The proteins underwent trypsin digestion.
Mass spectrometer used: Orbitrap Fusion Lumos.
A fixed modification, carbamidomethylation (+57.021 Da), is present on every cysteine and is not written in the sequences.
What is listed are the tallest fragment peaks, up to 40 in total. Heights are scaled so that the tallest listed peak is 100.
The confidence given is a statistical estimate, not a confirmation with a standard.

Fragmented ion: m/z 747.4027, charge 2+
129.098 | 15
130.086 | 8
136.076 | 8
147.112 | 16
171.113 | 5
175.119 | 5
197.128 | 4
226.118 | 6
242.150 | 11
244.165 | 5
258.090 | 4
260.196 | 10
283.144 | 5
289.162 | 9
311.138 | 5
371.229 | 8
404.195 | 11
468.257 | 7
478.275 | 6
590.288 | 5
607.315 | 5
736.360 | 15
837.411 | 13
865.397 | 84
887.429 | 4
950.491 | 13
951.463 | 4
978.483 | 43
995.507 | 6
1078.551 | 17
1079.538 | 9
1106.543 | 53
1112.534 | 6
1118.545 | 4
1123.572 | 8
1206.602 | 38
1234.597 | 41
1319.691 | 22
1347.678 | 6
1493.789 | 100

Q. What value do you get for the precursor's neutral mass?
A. (m/z − 1.00728) × 2 = 1492.791 Da.

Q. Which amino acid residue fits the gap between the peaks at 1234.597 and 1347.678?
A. Taking the difference yields 113.081, in agreement with leucine or isoleucine (L/I), residue mass 113.084.

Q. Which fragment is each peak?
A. y1 +K at 147.112, y2 +L at 260.196, b4 at 478.275, b5 +E at 607.315, b6 +E at 736.360, b7 +E at 865.397, b8 +L at 978.483, b9 +Q at 1106.543, b10 +Q at 1234.597, b11 +L at 1347.678, y1-NH3 at 130.086, y3-NH3 at 371.229, b5-NH3 at 590.288, a7 at 837.411, a8 at 950.491, a9 at 1078.551, a10 at 1206.602, a11 at 1319.691, precursor at 1493.789, int LQ at 242.150

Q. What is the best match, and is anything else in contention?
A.
1) (pyro)-QPLREEELQQLK: 99%

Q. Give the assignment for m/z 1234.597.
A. Peak m/z 1234.597 -> b10: the first 10 residues (QPLREEELQQ), charge 1+.

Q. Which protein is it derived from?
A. L-lactate dehydrogenase (g.36672, A0A1B6GJH6, Cuerna arida), residues 325 to 336; it is shared, with other genes numbering 2.